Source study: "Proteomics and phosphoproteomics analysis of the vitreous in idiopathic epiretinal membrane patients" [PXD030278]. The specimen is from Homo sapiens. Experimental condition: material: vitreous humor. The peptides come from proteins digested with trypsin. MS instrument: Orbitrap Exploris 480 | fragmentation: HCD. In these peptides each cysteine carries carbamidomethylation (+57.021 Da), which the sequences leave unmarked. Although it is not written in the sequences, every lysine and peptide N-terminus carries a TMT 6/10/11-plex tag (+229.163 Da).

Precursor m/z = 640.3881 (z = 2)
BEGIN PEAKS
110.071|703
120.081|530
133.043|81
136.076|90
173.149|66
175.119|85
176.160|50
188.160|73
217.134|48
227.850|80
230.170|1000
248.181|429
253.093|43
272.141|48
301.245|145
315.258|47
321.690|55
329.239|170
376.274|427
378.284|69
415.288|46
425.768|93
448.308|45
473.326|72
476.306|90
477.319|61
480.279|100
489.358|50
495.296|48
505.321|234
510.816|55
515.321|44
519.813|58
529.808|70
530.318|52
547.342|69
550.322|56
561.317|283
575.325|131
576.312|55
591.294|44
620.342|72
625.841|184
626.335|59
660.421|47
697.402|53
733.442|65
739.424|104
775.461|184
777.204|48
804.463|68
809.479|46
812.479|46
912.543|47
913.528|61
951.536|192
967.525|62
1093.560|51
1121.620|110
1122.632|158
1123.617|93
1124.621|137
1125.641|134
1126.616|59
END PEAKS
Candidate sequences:
* VFALDQ[Deamidated]K, 0.99
Mods: deamidation on Q6; Chemical formula: C54[13C]8H100N10[15N]2O16; Theoretical neutral mass: 1278.7589 Da; Precursor neutral mass: 1278.762 Da; Order taken from the database: none
Explained peaks:
120.081 → F immonium
230.170 → cleaved tag
301.245 → a1
329.239 → b1
376.274 → y1
448.308 → a2
476.306 → b2
505.321 → y2
547.342 → b3
620.342 → y3
660.421 → b4
733.442 → y4
775.461 → b5
804.463 → y5
951.536 → y6